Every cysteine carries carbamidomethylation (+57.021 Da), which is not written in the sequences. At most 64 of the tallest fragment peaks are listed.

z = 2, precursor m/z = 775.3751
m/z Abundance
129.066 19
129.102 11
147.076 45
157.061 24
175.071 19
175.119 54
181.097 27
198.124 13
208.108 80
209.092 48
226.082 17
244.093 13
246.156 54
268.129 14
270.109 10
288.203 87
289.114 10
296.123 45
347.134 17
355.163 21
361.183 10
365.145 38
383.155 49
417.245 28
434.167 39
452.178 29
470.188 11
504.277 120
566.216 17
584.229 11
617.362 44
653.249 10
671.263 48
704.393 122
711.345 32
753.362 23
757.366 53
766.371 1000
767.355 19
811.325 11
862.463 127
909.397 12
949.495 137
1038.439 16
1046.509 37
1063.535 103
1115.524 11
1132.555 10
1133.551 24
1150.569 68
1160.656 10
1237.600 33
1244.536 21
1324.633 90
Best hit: QPSSSNSSASISELR
Conf.: 99%
Next best: none close
Modifications: none
Molecular formula: C61H104N20O27
Mass error: -1.5 ppm
Bond coverage: 13 of 14
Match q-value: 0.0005
Observed mass: 1548.736 Da
Fragment ions:
- 147.076: int SS-CO
- 157.061: int SS-H2O
- 175.071: int SS
- 175.119: y1
- 198.124: a2
- 208.108: b2-H2O
- 209.092: b2-NH3
- 288.203: y2
- 289.114: int SSN
- 296.123: b3-NH3
- 383.155: b4-NH3
- 417.245: y3
- 470.188: b5-NH3
- 504.277: y4
- 584.229: b6-NH3
- 617.362: y5
- 671.263: b7-NH3
- 704.393: y6
- 711.345: y14++
- 766.371: p-H2O++
- 862.463: y8
- 949.495: y9
- 1046.509: y10-NH3
- 1063.535: y10
- 1132.555: y11-H2O
- 1133.551: y11-NH3
- 1150.569: y11
- 1237.600: y12
- 1244.536: b13-H2O
- 1324.633: y13

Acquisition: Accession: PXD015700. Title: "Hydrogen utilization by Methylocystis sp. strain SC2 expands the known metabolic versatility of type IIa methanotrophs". Sample from Methylocystis hydrogenophila. Sample conditions: strain: SC2; material: cells. The proteins were cleaved with trypsin. The peptides were measured on Q Exactive.